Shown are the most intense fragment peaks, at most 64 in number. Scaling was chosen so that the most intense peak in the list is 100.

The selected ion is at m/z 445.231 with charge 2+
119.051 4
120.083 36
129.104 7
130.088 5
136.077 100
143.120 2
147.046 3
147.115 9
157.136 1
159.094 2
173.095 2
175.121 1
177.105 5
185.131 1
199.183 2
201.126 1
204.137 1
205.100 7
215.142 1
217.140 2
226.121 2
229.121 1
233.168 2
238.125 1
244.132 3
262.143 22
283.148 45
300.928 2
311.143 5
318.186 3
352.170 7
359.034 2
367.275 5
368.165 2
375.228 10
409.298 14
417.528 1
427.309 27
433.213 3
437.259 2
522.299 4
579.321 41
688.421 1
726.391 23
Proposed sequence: YFGFIDK (prob. 99%)
Modifications: none; Formula: C45H60N8O11; Intensity explained: 81%; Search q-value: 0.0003; Residues the ladder does not order: none
Fragment assignments: 120.083 -> immonium F, 129.104 -> y1-H2O, 130.088 -> y1-NH3, 136.077 -> immonium Y, 147.115 -> y1, 177.105 -> FG-CO internal, 201.126 -> ID-CO internal, 205.100 -> FG internal, 229.121 -> ID internal, 244.132 -> y2-H2O, 262.143 -> y2, 283.148 -> a2, 311.143 -> b2, 318.186 -> GFI internal, 352.170 -> FGF internal, 368.165 -> b3, 375.228 -> y3, 433.213 -> GFID internal, 522.299 -> y4, 579.321 -> y5, 726.391 -> y6

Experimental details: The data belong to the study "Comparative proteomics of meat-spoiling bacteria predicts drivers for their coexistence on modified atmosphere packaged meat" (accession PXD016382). Experimental condition: material: bacterial cells; medium: meat simulation medium; time: exponential growth phase. Digest: trypsin. Fragmentation: HCD; instrument: Q Exactive HF-X.